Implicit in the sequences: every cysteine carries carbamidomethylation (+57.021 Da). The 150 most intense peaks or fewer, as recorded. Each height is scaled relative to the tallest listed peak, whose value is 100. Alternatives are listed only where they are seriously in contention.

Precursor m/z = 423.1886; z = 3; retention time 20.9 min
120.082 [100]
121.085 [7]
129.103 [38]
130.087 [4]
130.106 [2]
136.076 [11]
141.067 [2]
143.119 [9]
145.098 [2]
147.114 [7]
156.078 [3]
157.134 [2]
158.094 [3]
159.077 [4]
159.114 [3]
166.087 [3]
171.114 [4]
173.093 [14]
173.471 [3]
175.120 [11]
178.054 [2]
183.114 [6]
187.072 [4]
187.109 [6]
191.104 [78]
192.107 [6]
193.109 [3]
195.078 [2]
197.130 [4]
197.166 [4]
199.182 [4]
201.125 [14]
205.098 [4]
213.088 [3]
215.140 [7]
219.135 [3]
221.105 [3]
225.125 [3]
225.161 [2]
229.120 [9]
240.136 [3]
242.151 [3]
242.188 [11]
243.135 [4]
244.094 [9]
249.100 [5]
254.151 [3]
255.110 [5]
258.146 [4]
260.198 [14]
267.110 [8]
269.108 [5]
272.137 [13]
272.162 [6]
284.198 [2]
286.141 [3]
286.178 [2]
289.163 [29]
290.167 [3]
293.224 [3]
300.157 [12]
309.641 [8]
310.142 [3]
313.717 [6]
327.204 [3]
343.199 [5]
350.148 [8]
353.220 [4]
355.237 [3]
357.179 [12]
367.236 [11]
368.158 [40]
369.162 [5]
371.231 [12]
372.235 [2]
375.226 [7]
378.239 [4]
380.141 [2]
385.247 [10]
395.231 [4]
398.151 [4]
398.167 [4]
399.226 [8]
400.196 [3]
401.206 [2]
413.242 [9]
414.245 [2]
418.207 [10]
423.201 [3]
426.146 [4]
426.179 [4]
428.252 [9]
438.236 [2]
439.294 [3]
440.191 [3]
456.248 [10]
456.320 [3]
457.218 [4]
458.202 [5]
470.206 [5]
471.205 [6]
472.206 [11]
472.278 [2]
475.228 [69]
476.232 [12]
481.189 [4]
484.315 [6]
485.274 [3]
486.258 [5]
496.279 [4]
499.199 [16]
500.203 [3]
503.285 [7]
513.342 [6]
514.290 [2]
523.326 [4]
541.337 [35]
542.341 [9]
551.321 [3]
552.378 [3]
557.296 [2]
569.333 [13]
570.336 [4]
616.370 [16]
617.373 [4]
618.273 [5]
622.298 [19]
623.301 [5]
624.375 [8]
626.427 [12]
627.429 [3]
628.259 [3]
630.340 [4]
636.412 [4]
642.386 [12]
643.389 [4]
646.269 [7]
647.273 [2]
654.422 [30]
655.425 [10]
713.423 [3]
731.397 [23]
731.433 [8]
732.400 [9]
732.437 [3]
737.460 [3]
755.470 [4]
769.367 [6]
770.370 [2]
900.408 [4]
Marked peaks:
175.120 → y1
289.163 → y2
418.207 → y3
475.228 → y4
622.298 → y5
769.367 → y6
900.408 → y7
368.158 → b3
499.199 → b4
646.269 → b5
158.094 → y1-NH3
272.137 → y2-NH3
400.196 → y3-H2O
457.218 → y4-H2O
458.202 → y4-NH3
213.088 → b2-H2O
350.148 → b3-H2O
481.189 → b4-H2O
628.259 → b5-H2O
471.205 → a4
618.273 → a5
380.141 → int EHM-H2O
398.151 → int EHM
120.082 → Imm-F
121.085 → Imm-F isotope
290.167 → y2 isotope
369.162 → b3 isotope
476.232 → y4 isotope
500.203 → b4 isotope
623.301 → y5 isotope
647.273 → b5 isotope
770.370 → y6 isotope
Best match: TEHMFFGENR
Probability correct: 0.99
Modified residues: none; Formula: C55H78N16O17S; Calculated monoisotopic mass: 1266.5452 Da; Mass error: -0.9 ppm; Explained intensity: 33%; Cleavages seen: 7 of 9; Protein's organism: Kuenenia stuttgartiensis; Precursor neutral mass: 1266.544 Da; Residues the ladder does not order: T1-H3

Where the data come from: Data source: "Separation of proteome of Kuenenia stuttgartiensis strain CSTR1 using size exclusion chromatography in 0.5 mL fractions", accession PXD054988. Sample organism: Candidatus Kuenenia stuttgartensis. Conditions of this sample: run type: fraction series; strain: CSTR1; material: cell extract; extract: size exclusion fraction F4 (0.5 mL); fraction: F4. Proteins were proteolysed with trypsin. Acquisition: HCD on Orbitrap Fusion.